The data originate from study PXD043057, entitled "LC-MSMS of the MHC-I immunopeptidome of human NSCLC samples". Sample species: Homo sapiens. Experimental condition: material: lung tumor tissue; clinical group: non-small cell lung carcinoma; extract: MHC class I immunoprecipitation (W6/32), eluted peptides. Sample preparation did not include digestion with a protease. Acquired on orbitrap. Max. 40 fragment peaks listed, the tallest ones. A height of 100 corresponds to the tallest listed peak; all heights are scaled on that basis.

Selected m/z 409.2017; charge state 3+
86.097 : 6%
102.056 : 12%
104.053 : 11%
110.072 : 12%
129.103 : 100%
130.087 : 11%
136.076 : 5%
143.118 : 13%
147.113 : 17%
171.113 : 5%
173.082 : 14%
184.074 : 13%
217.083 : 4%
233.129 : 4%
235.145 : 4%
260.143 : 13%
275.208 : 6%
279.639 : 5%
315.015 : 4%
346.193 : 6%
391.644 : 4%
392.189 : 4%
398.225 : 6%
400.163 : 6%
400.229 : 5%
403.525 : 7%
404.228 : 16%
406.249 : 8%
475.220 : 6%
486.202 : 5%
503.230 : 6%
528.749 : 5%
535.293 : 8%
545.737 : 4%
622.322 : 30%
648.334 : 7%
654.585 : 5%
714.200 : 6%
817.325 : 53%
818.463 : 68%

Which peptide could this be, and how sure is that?
1. KMQDTSEMKK | 0.99

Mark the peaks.
y_1-H2O+ 129.103, y_5+ 622.322, y_1+ 147.113, b_2+ 260.143, imm. E 102.056, imm. M 104.053, y_1-NH3+ 130.087, y_3+ 406.249, y_4+ 535.293, precursor-NH3+++ 403.525, b_4+ 503.230, y_8-NH3++ 475.220, y_2+ 275.208, b_4-NH3+ 486.202